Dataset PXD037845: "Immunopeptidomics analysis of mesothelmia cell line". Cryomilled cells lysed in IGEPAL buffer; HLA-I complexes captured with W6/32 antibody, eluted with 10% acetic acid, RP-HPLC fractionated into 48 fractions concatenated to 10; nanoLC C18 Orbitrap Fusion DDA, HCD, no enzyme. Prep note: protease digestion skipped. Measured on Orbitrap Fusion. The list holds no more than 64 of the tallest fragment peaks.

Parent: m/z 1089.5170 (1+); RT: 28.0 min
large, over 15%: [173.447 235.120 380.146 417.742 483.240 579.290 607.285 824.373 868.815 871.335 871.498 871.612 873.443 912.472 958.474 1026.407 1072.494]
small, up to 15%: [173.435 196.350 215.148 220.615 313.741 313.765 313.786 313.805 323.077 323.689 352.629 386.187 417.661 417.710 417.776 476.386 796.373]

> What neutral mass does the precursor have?
1088.510 Da, the result of (m/z minus 1.00728) times 1.

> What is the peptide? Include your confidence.
SEYARPHVM [98%]

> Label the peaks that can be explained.
380.146 (b3), 386.187 (y3), 483.240 (y4), 579.290 (a5), 607.285 (b5), 824.373 (b7-NH3), 873.443 (y7), 1072.494 (parent-NH3)

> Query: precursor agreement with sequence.
The error is +2.2 ppm, given a calculated m/z of 1089.5146.

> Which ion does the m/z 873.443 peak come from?
The ion at m/z 873.443 is y7, corresponding to the last 7 residues (YARPHVM), charge 1+.

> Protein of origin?
Atrophin-1 (ATN1, P54259), residues 887 to 895 (shared; other genes: 1).

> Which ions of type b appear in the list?
b3 and b5.